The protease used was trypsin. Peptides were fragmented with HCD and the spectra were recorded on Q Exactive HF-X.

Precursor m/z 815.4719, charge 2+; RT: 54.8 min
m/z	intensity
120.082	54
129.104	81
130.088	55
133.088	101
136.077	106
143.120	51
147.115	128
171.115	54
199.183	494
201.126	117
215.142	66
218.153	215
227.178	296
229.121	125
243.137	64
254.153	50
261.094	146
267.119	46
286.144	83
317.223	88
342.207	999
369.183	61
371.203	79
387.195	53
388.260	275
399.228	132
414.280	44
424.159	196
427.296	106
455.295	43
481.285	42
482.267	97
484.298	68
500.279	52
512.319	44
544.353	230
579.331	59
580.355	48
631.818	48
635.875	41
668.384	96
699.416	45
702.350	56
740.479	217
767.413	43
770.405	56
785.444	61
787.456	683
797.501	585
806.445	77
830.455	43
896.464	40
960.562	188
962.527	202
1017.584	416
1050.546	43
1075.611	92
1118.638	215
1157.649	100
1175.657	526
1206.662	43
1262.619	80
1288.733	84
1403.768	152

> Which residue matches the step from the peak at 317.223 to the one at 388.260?
The spacing comes out at 71.037. That corresponds to alanine (A), residue mass 71.037.

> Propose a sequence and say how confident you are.
ILDLGTGYGPVGVAVAK
Estimated probability: 0.99

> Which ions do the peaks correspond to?
129.104 = y1-H2O | 130.088 = y1-NH3 | 136.077 = Imm-Y | 143.120 = internal-LG-CO | 147.115 = y1 | 171.115 = internal-LG | 199.183 = a2 | 201.126 = y2-NH3 | 218.153 = y2 | 227.178 = b2 | 229.121 = internal-LD | 254.153 = internal-GPV | 286.144 = internal-DLG | 317.223 = y3 | 342.207 = b3 | 387.195 = internal-DLGT | 388.260 = y4 | 399.228 = internal-LDLG | 427.296 = a4 | 455.295 = b4 | 512.319 = b5 | 544.353 = y6 | 579.331 = y13-H2O^2 | 635.875 = y14-H2O^2 | 740.479 = y8 | 797.501 = y9 | 960.562 = y10 | 1017.584 = y11 | 1118.638 = y12 | 1157.649 = y13-H2O | 1175.657 = y13 | 1288.733 = y14 | 1403.768 = y15